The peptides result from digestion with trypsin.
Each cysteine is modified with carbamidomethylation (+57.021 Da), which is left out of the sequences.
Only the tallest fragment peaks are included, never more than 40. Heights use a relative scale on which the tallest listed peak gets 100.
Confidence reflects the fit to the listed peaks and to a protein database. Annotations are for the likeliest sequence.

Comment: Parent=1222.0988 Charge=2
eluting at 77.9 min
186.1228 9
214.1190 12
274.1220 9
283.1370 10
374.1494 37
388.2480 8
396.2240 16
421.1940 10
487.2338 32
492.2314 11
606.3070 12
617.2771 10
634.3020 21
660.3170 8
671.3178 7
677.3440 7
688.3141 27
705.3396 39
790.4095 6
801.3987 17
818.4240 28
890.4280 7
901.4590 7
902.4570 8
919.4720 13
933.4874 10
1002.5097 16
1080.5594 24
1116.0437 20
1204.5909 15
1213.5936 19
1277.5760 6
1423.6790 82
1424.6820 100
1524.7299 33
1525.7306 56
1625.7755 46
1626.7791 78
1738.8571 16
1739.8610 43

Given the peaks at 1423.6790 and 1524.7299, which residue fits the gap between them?
Difference 101.0509, in line with threonine (T) (residue mass 101.0477).

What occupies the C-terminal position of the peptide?
K = lysine.

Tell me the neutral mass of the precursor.
Computed: 2442.183 Da. Method: (m/z − 1.00728) × 2.

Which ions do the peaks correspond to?
| m/z | ion |
|---|---|
| 1424.6820 | y12 13C |
| 1423.6790 | y12 |
| 1626.7791 | y14 13C |
| 1525.7306 | y13 13C |
| 1625.7755 | y14 |
| 705.3396 | b6 |
| 374.1494 | b3 |
| 1524.7299 | y13 |
| 487.2338 | b4 |
| 818.4240 | b7 |
| 688.3141 | b6-NH3 |
| 1080.5594 | y9 |
| 634.3020 | b5 |
| 1213.5936 | parent-NH3++ |
| 801.3987 | b7-NH3 |
| 1002.5097 | b9-H2O |
| 1738.8571 | y15 |
| 919.4720 | b8 |
| 214.1190 | b2 |
| 606.3070 | a5 |
| 492.2314 | CLFA internal |
| 421.1940 | CLF internal |
| 933.4874 | y8 |
| 617.2771 | b5-NH3 |
| 186.1228 | a2 |
| 274.1220 | CL internal |
| 902.4570 | b8-H2O 13C |
| 901.4590 | b8-H2O |
| 677.3440 | a6 |

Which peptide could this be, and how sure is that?
1. NVCLFALTTPMDFGTEEEKLK (99%)

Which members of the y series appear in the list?
y8, y9, y12, y13, y14 and y15.

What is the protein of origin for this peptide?
Acetyl-CoA carboxylase ACC1 (ACC1, S8FE00), residues 1416 to 1436.

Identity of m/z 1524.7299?
At m/z 1524.7299: y13, corresponding to the last 13 residues (TPMDFGTEEEKLK), charge 1+.

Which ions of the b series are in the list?
b2, b3, b4, b5, b6, b7 and b8.